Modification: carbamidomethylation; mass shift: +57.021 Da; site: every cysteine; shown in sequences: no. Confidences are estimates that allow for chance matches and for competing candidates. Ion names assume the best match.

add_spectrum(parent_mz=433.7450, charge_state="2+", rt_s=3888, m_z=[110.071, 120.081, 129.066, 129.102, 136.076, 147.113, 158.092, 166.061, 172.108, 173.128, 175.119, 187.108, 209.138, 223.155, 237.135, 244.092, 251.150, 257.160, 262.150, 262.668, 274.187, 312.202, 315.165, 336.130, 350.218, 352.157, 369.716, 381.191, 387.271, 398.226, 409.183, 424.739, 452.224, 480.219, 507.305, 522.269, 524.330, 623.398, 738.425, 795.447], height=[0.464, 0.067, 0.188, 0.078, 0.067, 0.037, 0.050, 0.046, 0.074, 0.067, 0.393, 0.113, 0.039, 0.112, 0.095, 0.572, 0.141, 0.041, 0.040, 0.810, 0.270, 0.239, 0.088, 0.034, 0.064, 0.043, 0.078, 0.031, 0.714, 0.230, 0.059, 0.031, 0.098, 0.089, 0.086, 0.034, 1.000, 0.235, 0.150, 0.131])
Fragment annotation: 175.119 y1 +R | 274.187 y2 +V | 524.330 y4 +IH | 262.668 y4²⁺ | 623.398 y5 +V | 312.202 y5²⁺ | 244.092 b2 +EN | 158.092 y1-NH3 | 257.160 y2-NH3 | 507.305 y4-NH3 | 315.165 a3 | 424.739 precursor-H2O²⁺ | 209.138 HV-CO internal | 223.155 IH-CO internal | 237.135 HV internal | 251.150 IH internal | 350.218 VIH internal | 110.071 immonium H
Matches:
1) ENVIHVR | 45%
2) ENIVHVR | 20%
Two adjacent residues could be the other way round.
Measured neutral mass: 865.475 Da

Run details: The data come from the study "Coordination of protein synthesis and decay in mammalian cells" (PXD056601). organism=Mus musculus. The protease used was trypsin. MS instrument: Orbitrap Exploris 480 | fragmentation: HCD.